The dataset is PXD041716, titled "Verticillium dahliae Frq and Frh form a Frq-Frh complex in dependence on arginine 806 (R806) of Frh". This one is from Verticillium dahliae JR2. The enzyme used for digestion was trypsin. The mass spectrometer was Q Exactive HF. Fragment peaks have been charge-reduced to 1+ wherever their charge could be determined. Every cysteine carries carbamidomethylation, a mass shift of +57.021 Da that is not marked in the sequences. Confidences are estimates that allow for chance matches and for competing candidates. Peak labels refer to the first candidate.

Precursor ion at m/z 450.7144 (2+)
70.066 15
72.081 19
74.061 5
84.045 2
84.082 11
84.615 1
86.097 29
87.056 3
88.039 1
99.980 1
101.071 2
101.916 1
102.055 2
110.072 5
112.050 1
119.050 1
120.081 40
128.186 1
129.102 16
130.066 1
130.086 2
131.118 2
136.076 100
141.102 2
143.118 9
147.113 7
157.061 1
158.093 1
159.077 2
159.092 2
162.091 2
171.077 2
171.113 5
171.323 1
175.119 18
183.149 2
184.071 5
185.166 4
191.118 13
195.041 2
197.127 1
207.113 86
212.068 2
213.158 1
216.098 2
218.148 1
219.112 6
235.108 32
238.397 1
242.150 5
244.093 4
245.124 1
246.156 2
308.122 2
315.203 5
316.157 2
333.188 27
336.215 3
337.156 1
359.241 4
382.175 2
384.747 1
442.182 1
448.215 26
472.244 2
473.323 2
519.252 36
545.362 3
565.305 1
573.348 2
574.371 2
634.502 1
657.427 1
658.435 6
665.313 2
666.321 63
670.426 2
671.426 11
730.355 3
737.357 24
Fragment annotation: {"y1": 175.119, "y3": 333.188, "y4": 448.215, "y5": 519.252, "y6": 666.321, "y7": 737.357, "b2": 235.108, "b3": 382.175, "y1-NH3": 158.093, "y2-NH3": 245.124, "y4-NH3(2+)": 216.098, "a2": 207.113, "internal-AS": 159.077, "internal-AF-CO": 191.118, "internal-AF": 219.112, "immonium D": 88.039, "immonium F": 120.081, "immonium Y": 136.076}
Top hit: YAFADASR, 0.99
Modified residues: none | Formula: C40H57N11O13 | Calculated monoisotopic mass: 899.4137 Da | Precursor error: +0.6 ppm | Protein match: Cysteine dioxygenase (BJF96_g10253, A0A2J8BNT8) | Organism: Verticillium dahliae | Order taken from the database: A6-S7